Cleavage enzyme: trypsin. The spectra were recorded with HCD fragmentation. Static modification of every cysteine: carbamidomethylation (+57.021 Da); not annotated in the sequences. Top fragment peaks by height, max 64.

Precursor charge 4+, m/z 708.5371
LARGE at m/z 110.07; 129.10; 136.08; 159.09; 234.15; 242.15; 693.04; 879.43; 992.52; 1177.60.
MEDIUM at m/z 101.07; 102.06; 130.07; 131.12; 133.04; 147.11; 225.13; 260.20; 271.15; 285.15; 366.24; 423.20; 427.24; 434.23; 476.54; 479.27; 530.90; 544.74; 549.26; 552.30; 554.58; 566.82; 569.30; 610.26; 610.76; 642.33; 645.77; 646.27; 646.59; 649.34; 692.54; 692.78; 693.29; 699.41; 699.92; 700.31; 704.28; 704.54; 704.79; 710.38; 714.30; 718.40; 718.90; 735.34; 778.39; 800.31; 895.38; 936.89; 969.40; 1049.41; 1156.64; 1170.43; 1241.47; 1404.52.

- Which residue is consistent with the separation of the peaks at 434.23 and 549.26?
  Spacing 115.03 -> aspartate (D), residue mass 115.03.

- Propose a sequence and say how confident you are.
  FRQHM[Oxidation]ENEMAHYACDCWDAESK
Certainty: fairly confident, 95%

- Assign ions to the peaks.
  101.07: imm. Q, 102.06: imm. E, 110.07: imm. H, 129.10: y1-H2O+, 133.04: imm. C(cam), 136.08: imm. Y, 147.11: y1+, 159.09: imm. W, 234.15: y2+, 285.15: b4++, 423.20: b6++, 434.23: y4+, 476.54: b11+++, 530.90: b12+++, 544.74: b8++, 549.26: y5+, 554.58: b13+++, 569.30: b4+, 610.26: b9++, 610.76: b9++ M+1, 645.77: b10++, 646.27: b15+++, 692.54: precursor-CH4SO++++, 704.28: precursor-NH3++++, 714.30: b11++, 735.34: y6+, 895.38: y7+, 1049.41: y17-H2O++, 1170.43: y9+, 1241.47: y10+, 1404.52: y11+